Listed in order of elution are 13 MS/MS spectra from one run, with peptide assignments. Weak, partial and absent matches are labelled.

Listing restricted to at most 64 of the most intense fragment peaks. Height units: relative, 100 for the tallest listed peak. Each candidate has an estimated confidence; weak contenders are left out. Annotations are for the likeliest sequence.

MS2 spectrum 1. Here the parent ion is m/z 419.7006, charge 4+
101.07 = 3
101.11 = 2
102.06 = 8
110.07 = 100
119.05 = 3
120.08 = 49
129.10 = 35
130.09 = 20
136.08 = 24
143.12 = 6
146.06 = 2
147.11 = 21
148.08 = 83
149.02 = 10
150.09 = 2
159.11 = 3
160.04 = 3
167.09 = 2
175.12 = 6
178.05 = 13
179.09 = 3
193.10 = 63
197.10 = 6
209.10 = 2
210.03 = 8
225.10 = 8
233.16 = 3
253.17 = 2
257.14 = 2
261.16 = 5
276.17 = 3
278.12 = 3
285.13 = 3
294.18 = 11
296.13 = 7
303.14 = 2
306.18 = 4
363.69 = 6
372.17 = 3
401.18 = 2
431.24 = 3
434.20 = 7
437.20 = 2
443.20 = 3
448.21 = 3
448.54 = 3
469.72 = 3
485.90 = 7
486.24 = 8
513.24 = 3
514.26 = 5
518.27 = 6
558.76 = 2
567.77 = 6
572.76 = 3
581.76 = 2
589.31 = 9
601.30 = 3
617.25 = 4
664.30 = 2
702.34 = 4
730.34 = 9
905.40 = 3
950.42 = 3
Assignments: -
Best hit: unknown

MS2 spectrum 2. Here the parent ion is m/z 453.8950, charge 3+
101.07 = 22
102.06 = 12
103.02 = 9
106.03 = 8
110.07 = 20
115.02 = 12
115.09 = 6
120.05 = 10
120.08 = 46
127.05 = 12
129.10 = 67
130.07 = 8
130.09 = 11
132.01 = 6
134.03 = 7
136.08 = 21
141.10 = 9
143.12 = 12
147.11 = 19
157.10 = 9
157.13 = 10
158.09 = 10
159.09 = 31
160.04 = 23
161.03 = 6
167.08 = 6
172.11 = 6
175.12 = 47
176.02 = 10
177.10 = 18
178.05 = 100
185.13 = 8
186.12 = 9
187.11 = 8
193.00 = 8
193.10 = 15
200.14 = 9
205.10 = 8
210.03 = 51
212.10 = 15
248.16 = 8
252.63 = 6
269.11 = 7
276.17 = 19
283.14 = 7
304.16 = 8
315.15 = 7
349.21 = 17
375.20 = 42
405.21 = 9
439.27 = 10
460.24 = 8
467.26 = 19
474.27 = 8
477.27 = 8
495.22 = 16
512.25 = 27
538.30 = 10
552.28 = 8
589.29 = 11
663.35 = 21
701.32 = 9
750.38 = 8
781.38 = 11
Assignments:
147.11 y1 +K
248.16 y2 +T
349.21 y3 +T
477.27 y4 +Q
663.35 y5 +W
750.38 y6 +S
512.25 b5
129.10 y1-H2O
130.09 y1-NH3
460.24 y4-NH3
283.14 b3-H2O
495.22 b5-NH3
101.07 imm. Q
159.09 imm. W
Best hit: DGKPNPSWQTTK selected as M+1
Est. probability: 99%
Runners-up: -
Modified residues: none
Backbone bonds with an ion: 7 of 11
Residues whose order the peaks leave open: D1-N5

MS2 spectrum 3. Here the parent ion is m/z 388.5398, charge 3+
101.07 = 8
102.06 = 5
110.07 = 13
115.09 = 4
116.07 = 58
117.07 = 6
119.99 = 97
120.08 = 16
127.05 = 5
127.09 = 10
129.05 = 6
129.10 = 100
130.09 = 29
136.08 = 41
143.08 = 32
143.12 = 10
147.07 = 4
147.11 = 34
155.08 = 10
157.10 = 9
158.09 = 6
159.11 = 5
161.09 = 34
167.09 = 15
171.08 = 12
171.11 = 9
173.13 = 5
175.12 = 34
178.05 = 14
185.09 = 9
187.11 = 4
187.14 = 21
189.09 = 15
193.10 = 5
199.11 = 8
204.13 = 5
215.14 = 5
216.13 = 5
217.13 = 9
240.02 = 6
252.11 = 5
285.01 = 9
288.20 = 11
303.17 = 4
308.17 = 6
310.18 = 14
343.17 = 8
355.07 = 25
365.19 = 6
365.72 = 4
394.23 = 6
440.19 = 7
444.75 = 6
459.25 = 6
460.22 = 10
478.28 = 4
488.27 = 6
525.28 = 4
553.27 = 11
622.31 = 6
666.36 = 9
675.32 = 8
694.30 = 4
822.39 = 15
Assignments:
147.11 y1 +K
310.18 y2 +Y
365.72 y5++ +H[Carbamidomethyl]LI
394.23 y6++ +G
444.75 y7++ +T
488.27 y8++ +S
189.09 b2 +ST
129.10 y1-H2O
130.09 y1-NH3
171.08 b2-H2O
161.09 a2
365.19 int GH[Carbamidomethyl]L
440.19 int STGH[Carbamidomethyl]
478.28 int GH[Carbamidomethyl]LI
110.07 imm. H
136.08 imm. Y
Best hit: STSTGH[Carbamidomethyl]LIYK
Est. probability: 70%
Runners-up: -

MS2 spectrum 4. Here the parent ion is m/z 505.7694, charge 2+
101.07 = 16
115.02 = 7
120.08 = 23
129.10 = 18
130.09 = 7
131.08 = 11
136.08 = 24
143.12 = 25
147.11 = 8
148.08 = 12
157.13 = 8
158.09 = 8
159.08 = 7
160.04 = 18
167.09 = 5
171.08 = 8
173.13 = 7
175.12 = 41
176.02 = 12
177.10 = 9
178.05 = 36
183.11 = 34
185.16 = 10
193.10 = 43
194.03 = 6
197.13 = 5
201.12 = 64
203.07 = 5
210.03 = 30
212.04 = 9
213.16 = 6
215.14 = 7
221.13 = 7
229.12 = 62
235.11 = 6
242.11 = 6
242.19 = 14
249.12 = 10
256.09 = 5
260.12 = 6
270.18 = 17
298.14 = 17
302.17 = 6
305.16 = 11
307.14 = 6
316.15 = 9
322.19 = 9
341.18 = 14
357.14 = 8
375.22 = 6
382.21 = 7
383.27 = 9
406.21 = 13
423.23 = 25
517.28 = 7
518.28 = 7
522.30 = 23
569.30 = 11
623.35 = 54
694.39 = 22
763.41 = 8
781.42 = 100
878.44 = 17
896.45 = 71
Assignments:
175.12 y1 +R
322.19 y2 +F
423.23 y3 +T
522.30 y4 +V
623.35 y5 +T
694.39 y6 +A
781.42 y7 +S
896.45 y8 +D
229.12 b2 +ID
316.15 b3 +S
158.09 y1-NH3
305.16 y2-NH3
406.21 y3-NH3
763.41 y7-H2O
382.21 y7-H2O++
878.44 y8-H2O
298.14 b3-H2O
201.12 a2
131.08 int SA-CO
159.08 int SA
203.07 int DS
221.13 int TF-CO
242.11 int SAT-H2O
249.12 int TF
260.12 int SAT
302.17 int TVT
120.08 imm. F
Best hit: IDSATVTFR selected as M+1
Est. probability: 99%
Runners-up: -
Modified residues: none
Backbone bonds with an ion: 8 of 8
Residues whose order the peaks leave open: none

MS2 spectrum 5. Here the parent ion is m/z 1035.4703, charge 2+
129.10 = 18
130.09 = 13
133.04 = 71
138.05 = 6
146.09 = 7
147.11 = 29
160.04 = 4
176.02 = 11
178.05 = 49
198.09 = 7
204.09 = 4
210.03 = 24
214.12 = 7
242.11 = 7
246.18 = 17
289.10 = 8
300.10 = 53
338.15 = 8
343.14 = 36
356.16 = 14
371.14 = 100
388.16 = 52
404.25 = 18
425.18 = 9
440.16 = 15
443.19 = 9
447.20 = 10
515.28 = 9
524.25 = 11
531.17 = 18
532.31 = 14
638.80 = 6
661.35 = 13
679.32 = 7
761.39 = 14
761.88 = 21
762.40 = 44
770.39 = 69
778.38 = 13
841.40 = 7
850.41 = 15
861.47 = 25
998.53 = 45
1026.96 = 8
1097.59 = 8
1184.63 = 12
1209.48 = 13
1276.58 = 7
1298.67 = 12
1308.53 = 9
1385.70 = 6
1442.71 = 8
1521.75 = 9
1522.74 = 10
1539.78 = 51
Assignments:
147.11 y1 +K
246.18 y2 +V
404.25 y4 +GT
532.31 y5 +Q
661.35 y6 +E
762.40 y7 +T
861.47 y8 +V
998.53 y9 +H
1097.59 y10 +V
1184.63 y11 +S
1298.67 y12 +N
1385.70 y13 +S
1442.71 y14 +G
1539.78 y15 +P
770.39 y15++
850.41 y16++ +C[Carbamidomethyl]
300.10 b3 +C[Pyro-carbamidomethyl]VG
371.14 b4 +A
531.17 b5 +C[Carbamidomethyl]
1209.48 b12
1308.53 b13 +V
129.10 y1-H2O
130.09 y1-NH3
515.28 y5-NH3
1521.75 y15-H2O
1522.74 y15-NH3
761.39 y15-H2O++
761.88 y15-NH3++
841.40 y16-H2O++
343.14 a4
1026.96 prec-NH3++
242.11 int PGS
289.10 int GAC[Carbamidomethyl]
356.16 int PGSN
388.16 int VGAC[Carbamidomethyl]
443.19 int PGSNS
133.04 imm. C(cam)
Best hit: C[Pyro-carbamidomethyl]VGAC[Carbamidomethyl]PGSNSVHVTEQGTVK
Est. probability: 70%
Runners-up: -

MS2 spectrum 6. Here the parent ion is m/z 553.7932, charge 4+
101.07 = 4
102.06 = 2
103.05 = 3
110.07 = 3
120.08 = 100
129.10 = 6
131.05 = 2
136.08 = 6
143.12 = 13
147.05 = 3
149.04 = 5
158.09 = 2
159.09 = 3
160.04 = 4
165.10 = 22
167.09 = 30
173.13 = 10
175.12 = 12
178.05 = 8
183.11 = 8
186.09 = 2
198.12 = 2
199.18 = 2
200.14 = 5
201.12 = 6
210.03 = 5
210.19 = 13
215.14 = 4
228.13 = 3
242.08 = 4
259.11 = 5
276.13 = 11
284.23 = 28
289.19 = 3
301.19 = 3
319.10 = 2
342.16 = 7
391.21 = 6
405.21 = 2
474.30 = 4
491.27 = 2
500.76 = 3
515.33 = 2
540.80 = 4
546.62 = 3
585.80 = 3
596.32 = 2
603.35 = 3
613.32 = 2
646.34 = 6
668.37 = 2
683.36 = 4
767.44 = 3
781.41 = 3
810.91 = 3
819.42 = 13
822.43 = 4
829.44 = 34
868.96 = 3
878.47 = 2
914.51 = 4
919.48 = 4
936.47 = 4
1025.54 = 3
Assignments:
175.12 y1 +R
474.30 y4 +VTV
603.35 y5 +E
829.44 y7 +PE
585.80 y9++ +FH[Carbamidomethyl]
819.42 y13++
546.62 y13+++
868.96 y14++ +V
646.34 y16+++ +VT
276.13 b2 +FQ
158.09 y1-NH3
810.91 y13-NH3++
259.11 b2-NH3
1025.54 b9-NH3
683.36 b11-H2O++
173.13 int VT-CO
183.11 int VT-H2O
200.14 int QV-CO
201.12 int VT
228.13 int QV
342.16 int FH[Carbamidomethyl]
101.07 imm. Q
102.06 imm. E
110.07 imm. H
120.08 imm. F
Best hit: FQVTVPVRDFH[Carbamidomethyl]PEEVTVR
Est. probability: 70%
Runners-up: -

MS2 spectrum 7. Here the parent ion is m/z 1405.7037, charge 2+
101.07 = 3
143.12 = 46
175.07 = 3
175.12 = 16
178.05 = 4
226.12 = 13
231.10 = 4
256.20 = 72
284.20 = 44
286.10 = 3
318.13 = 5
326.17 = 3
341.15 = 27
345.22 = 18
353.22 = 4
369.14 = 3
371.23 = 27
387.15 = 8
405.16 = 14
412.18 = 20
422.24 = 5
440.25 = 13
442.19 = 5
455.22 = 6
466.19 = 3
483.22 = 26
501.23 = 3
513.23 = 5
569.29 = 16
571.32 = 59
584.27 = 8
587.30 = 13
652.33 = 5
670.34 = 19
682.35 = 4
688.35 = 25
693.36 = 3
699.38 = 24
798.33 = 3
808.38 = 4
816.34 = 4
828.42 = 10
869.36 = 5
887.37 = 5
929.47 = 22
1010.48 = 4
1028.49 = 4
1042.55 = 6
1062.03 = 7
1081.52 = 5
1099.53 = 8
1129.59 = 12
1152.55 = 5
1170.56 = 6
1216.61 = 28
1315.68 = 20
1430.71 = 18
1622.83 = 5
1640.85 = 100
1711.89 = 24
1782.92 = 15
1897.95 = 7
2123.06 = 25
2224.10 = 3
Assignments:
175.12 y1 +R
345.22 y3 +GI
571.32 y5 +PE
699.38 y6 +Q
828.42 y7 +E
929.47 y8 +T
1042.55 y9 +L
1129.59 y10 +S
1216.61 y11 +S
1315.68 y12 +V
1430.71 y13 +D
1640.85 y15 +PI
1711.89 y16 +A
1782.92 y17 +A
1897.95 y18 +D
2123.06 y20 +PQ
1062.03 y20++
2224.10 y21 +T
284.20 b2 +[Carbamidomethyl]-LL
371.23 b3 +S
587.30 b5 +SE
688.35 b6 +T
1028.49 b9 +PQD
1099.53 b10 +A
1170.56 b11 +A
682.35 y6-NH3
1622.83 y15-H2O
353.22 b3-H2O
440.25 b4-H2O
569.29 b5-H2O
670.34 b6-H2O
1010.48 b9-H2O
1081.52 b10-H2O
1152.55 b11-H2O
143.12 a1
256.20 a2
175.07 int SS
226.12 int PQ
231.10 int ET
318.13 int SET
326.17 int PID
341.15 int PQD
405.16 int SSET
412.18 int PQDA
442.19 int TPQD
483.22 int PQDAA
101.07 imm. Q
Best hit: [Carbamidomethyl]-LLSSETPQDAAPIDVSSLTEQPEGIR
Est. probability: 70%
Runners-up: -

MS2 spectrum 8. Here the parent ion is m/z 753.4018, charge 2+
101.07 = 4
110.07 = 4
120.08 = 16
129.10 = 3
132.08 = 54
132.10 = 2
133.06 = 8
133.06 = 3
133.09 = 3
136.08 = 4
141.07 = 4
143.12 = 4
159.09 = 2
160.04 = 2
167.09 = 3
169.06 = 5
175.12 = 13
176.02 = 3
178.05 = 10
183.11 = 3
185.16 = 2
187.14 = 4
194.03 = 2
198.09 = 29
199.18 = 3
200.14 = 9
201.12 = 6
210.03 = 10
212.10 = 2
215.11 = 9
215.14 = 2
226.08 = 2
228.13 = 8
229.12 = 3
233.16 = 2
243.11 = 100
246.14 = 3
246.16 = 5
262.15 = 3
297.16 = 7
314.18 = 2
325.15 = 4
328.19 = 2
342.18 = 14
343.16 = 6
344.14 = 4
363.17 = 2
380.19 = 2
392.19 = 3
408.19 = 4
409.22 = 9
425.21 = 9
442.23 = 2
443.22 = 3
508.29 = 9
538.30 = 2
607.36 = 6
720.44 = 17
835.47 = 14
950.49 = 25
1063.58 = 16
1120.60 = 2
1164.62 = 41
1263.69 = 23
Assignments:
175.12 y1 +R
246.16 y2 +A
409.22 y3 +Y
508.29 y4 +V
607.36 y5 +V
720.44 y6 +L
835.47 y7 +D
950.49 y8 +D
1063.58 y9 +I
1164.62 y10 +T
1263.69 y11 +V
243.11 b2 +[Carbamidomethyl]-GQ
342.18 b3 +V
443.22 b4 +T
392.19 y3-NH3
226.08 b2-NH3
325.15 b3-NH3
425.21 b4-H2O
538.30 b5-H2O
215.11 a2
314.18 a3
183.11 int VT-H2O
187.14 int TI-CO
200.14 int QV-CO
201.12 int VT
215.14 int TI
228.13 int QV
229.12 int ID
328.19 int DLV
344.14 int IDD
101.07 imm. Q
136.08 imm. Y
Best hit: [Carbamidomethyl]-GQVTIDDLVVYAR
Est. probability: 70%
Runners-up: -

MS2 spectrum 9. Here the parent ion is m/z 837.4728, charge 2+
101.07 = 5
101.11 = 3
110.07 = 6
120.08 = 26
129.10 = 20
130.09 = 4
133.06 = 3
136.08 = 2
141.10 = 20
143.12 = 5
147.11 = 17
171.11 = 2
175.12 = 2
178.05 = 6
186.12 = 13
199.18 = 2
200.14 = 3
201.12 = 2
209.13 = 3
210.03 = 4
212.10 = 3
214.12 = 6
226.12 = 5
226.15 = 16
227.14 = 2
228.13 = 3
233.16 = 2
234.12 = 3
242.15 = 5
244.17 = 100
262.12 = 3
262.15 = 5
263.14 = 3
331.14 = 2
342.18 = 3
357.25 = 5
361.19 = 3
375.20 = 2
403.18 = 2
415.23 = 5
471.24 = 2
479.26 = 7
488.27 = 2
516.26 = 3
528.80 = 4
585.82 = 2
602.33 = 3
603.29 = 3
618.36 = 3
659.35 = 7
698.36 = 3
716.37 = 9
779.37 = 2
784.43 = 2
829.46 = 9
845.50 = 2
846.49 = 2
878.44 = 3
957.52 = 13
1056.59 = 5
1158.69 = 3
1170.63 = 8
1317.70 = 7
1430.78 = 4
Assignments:
147.11 y1 +K
244.17 y2 +P
357.25 y3 +I
618.36 y5 +NF
1158.69 y10
403.18 b3 +K[Carbamidomethyl]GC[Carbamidomethyl]
516.26 b4 +L
603.29 b5 +S
716.37 b6 +L
829.46 b7 +L
415.23 b7++
957.52 b8 +Q
479.26 b8++
1056.59 b9 +V
528.80 b9++
1170.63 b10 +N
585.82 b10++
1317.70 b11 +F
659.35 b11++
1430.78 b12 +I
129.10 y1-H2O
130.09 y1-NH3
226.15 y2-H2O
227.14 y2-NH3
226.12 b2-NH3
698.36 b6-H2O
488.27 a4
186.12 int VN-CO
200.14 int QV-CO
201.12 int LS
214.12 int VN
228.13 int QV
234.12 int NF-CO
242.15 int LQ
262.12 int NF
331.14 int GC[Carbamidomethyl]L
342.18 int QVN
361.19 int VNF
375.20 int NFI
101.07 imm. Q
101.11 imm. K
120.08 imm. F
Best hit: K[Carbamidomethyl]GC[Carbamidomethyl]LSLLQVNFIPK
Est. probability: 70%
Runners-up: [Carbamidomethyl]-KGC[Carbamidomethyl]LSLLQVNFIPK - 15%

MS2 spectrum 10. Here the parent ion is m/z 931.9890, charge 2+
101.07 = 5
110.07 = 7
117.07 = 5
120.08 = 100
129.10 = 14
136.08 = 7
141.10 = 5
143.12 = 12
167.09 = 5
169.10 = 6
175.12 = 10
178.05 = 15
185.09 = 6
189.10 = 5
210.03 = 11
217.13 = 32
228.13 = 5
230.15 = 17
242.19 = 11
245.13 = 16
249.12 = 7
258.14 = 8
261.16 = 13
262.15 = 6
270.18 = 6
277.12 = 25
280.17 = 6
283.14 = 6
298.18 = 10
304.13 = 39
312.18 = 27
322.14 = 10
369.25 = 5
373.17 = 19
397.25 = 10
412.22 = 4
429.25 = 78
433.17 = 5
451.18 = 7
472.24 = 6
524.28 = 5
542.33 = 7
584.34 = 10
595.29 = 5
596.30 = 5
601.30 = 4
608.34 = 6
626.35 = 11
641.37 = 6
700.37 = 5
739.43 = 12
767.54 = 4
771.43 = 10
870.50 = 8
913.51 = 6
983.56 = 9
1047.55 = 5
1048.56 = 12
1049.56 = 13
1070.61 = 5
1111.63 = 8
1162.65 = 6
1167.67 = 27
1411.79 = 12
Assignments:
261.16 y2 +NK
429.25 y4 +PA
542.33 y5 +I
771.43 y7 +TQ
870.50 y8 +V
1070.61 y10 +SI
1167.67 y11 +P
584.34 y11++
1411.79 y13 +PF
322.14 b3 +SSF
451.18 b4 +E
129.10 y1-H2O
412.22 y4-NH3
304.13 b3-H2O
433.17 b4-H2O
141.10 int PA-CO
169.10 int PA
185.09 int PS
217.13 int PF-CO
245.13 int PF
249.12 int FE-CO
277.12 int FE
280.17 int PSI-H2O
283.14 int PAN
298.18 int PSI
397.25 int PSIV
626.35 int PSIVTQ
641.37 int PFPSIV
101.07 imm. Q
120.08 imm. F
Best hit: SSFEPFPSIVTQIPANK selected as M+1
Est. probability: 99%
Runners-up: -
Modified residues: none
Backbone bonds with an ion: 9 of 16
Residues whose order the peaks leave open: S1-F3, P5-F6, S8-I9, T11-Q12, P14-A15, N16-K17

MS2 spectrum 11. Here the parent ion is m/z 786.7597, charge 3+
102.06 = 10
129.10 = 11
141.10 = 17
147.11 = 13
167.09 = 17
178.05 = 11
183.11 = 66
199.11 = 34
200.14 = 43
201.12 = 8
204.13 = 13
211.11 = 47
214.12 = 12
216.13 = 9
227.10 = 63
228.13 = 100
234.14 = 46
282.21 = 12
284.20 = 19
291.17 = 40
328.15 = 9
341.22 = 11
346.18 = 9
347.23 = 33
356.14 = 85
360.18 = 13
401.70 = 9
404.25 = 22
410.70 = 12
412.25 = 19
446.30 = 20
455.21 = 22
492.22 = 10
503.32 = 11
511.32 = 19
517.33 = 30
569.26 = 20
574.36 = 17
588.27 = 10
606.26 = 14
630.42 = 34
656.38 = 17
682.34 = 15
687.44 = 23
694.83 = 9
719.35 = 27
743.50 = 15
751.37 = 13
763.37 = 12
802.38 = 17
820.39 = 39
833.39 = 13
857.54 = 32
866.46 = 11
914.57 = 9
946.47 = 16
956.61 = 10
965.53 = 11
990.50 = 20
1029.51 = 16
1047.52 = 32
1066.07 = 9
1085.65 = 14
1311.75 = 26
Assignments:
147.11 y1 +K
234.14 y2 +S
347.23 y3 +I
446.30 y4 +V
517.33 y5 +A
630.42 y6 +L
743.50 y7 +I
857.54 y8 +N
956.61 y9 +V
1085.65 y10 +E
1311.75 y12 +PE
656.38 y12++
1066.07 y19++
228.13 b2 +LN
719.35 b6
360.18 b6++
833.39 b7 +N
946.47 b8 +L
1047.52 b9 +T
751.37 b13++
129.10 y1-H2O
216.13 y2-H2O
211.11 b2-NH3
1029.51 b9-H2O
200.14 a2
183.11 int IS-H2O
199.11 int TP
201.12 int IS
214.12 int VN
227.10 int PE
284.20 int LAV
328.15 int TPE
341.22 int NIL
356.14 int PEE
412.25 int NILA
455.21 int PEEV
492.22 int PAEH[Carbamidomethyl]
569.26 int PEEVN
606.26 int PAEH[Carbamidomethyl]N
682.34 int PEEVNI
102.06 imm. E
Best hit: LNPAEH[Carbamidomethyl]NLTPEEVNILAVISK
Est. probability: 65%
Runners-up: LNPAE[Carbamidomethyl]HNLTPEEVNILAVISK - 5%

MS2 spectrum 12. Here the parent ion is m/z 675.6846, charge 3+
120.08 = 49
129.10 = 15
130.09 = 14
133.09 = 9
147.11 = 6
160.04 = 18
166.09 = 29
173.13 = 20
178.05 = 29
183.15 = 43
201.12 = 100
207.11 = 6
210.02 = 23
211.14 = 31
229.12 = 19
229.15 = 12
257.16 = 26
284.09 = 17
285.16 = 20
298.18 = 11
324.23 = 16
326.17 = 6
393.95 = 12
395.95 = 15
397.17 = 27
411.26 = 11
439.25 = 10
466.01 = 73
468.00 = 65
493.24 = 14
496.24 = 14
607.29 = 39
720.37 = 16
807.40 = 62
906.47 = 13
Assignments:
147.11 y1 +K
493.24 y4 +SC[Carbamidomethyl]V
607.29 y5 +N
720.37 y6 +I
807.40 y7 +S
906.47 y8 +V
229.12 b2 +DL
326.17 b3 +P
439.25 b4 +I
129.10 y1-H2O
130.09 y1-NH3
229.15 y2-NH3
201.12 a2
298.18 a3
411.26 a4
183.15 int LP-CO
211.14 int LP
324.23 int LPI
120.08 imm. F
Best hit: DLPILSFSGSTVSINSC[Carbamidomethyl]VK selected as M+1
Est. probability: 99%
Runners-up: -
Modified residues: carbamidomethylation on C17
Backbone bonds with an ion: 9 of 18
Residues whose order the peaks leave open: D1-L2, L5-T11, S16-V18

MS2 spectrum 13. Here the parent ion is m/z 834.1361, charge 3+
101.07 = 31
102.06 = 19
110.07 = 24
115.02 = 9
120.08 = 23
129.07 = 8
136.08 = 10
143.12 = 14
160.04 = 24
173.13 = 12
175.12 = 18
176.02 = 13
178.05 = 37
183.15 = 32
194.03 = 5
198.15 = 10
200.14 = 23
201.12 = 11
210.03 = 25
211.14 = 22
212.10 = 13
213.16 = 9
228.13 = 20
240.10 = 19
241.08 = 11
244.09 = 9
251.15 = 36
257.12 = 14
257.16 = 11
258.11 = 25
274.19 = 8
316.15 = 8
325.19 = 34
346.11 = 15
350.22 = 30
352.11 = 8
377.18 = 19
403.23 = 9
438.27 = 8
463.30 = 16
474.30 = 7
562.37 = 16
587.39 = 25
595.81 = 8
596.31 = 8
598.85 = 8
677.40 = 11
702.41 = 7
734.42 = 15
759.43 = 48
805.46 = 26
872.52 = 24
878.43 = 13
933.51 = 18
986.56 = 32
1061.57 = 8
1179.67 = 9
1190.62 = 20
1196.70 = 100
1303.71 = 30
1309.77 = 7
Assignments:
175.12 y1 +R
274.19 y2 +V
474.30 y4 +SI
587.39 y5 +L
702.41 y6 +D
759.43 y7 +G
872.52 y8 +I
986.56 y9 +N
1196.70 y11 +PL
598.85 y11++
1309.77 y12 +L
251.15 b2 +LH
350.22 b3 +V
463.30 b4 +L
562.37 b5 +V
677.40 b6 +D
734.42 b7 +G
805.46 b8 +A
403.23 b8++
933.51 b9 +Q
1061.57 b10 +Q
1190.62 b11 +E
595.81 b11++
1303.71 b12 +L
257.16 y2-NH3
1179.67 y11-NH3
129.07 int GA
173.13 int LS-CO
183.15 int LP-CO
200.14 int LN-CO
201.12 int LS
211.14 int LP
213.16 int VL
228.13 int LN
240.10 int QE-H2O
244.09 int DGA
257.12 int QQ
258.11 int QE
316.15 int DLS
325.19 int PLN
438.27 int LPLN
101.07 imm. Q
102.06 imm. E
110.07 imm. H
596.31 b11++ iso1
Best hit: LHVLVDGAQQELPLNIGDLSIVR selected as M+1
Est. probability: 99%
Runners-up: -
Modified residues: none
Backbone bonds with an ion: 19 of 22
Residues whose order the peaks leave open: L1-H2, P13-L14, S20-I21

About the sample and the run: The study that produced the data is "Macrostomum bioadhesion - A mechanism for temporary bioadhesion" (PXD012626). The sample is from Macrostomum lignano. Experimental condition: strain: DV1; material: adhesive footprints. The sample was digested using trypsin. Setup: Q Exactive, HCD.